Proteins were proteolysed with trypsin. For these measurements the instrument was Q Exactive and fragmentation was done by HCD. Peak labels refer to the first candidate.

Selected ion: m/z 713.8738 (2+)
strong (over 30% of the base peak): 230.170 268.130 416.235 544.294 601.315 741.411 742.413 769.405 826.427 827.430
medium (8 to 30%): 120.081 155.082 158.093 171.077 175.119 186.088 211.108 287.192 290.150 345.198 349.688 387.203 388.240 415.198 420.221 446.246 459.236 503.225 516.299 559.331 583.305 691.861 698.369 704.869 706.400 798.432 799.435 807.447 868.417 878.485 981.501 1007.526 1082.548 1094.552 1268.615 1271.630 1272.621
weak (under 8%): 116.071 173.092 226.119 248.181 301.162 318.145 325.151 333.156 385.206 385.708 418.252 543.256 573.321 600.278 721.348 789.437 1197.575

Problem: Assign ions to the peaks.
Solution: 175.119 -> y1 +R; 420.221 -> y4 +SGT; 721.348 -> y7 +TAE; 868.417 -> y8 +F; 981.501 -> y9 +L; 1082.548 -> y10 +T; 345.198 -> b1 +[TMT6plex]-D; 446.246 -> b2 +T; 559.331 -> b3 +L; 706.400 -> b4 +F; 807.447 -> b5 +T; 878.485 -> b6 +A; 1007.526 -> b7 +E; 1094.552 -> b8 +S; 158.093 -> y1-NH3; 789.437 -> b5-H2O; 418.252 -> a2; 704.869 -> precursor-H2O 2+; 120.081 -> imm. F; 230.170 -> tag ion

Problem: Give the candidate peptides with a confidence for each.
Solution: [TMT6plex]-DTLFTAESGTR (0.99)

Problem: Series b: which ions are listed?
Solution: b1, b2, b3, b4, b5, b6, b7 and b8.